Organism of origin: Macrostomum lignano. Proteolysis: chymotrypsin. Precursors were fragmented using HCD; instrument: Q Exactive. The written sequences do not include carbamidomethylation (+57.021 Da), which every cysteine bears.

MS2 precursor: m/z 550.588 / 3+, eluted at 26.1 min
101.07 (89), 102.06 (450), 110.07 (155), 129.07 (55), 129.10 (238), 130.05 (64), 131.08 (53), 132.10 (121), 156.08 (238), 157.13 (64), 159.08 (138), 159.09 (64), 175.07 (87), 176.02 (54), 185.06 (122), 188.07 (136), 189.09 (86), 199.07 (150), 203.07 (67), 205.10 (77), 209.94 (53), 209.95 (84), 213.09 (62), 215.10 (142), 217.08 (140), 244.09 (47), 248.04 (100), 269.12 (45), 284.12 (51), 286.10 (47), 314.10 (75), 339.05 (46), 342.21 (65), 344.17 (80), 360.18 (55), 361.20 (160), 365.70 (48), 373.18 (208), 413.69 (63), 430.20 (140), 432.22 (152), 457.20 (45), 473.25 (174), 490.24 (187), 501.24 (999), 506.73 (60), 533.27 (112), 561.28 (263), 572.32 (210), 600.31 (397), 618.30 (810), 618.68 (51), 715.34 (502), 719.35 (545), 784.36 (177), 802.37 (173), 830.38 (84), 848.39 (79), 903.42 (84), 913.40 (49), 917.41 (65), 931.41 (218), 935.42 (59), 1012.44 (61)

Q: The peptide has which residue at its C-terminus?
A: Tryptophan, symbol W.

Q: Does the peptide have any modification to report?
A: The answer is no.

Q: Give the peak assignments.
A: 101.07 (int(GA-CO)) | 102.06 (immonium E) | 129.07 (int(GA)) | 131.08 (int(TG-CO)) | 159.08 (int(TG)) | 159.09 (immonium W) | 175.07 (int(DS-CO)) | 185.06 (int(DS-H2O)) | 189.09 (int(TD-CO)) | 199.07 (int(TD-H2O)) | 203.07 (int(DS)) | 205.10 (y1) | 215.10 (int(VD)) | 217.08 (int(TD)) | 244.09 (int(DGA)) | 344.17 (y2-NH3) | 360.18 (y6++) | 361.20 (y2) | 373.18 (b3) | 430.20 (b4) | 457.20 (b9-H2O++) | 473.25 (a5) | 490.24 (y3) | 501.24 (b5) | 561.28 (y4) | 572.32 (a6) | 600.31 (b6) | 618.30 (y5) | 715.34 (b7) | 719.35 (y6) | 784.36 (b8-H2O) | 802.37 (b8) | 830.38 (y7-H2O) | 848.39 (y7) | 903.42 (a9) | 913.40 (b9-H2O) | 917.41 (y8-H2O) | 931.41 (b9) | 935.42 (y8)

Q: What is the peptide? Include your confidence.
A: RTDGAVDSETGAERW, firm

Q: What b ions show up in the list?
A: b3, b4, b5, b6, b7, b8 and b9.

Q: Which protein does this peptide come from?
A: VWFD domain-containing protein (A0A1I8H5S9), residues 441 to 455 (not unique: other genes encoding it, 3).

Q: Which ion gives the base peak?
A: The signal at m/z 501.24 is annotated b5: the first 5 residues (RTDGA), charge 1+.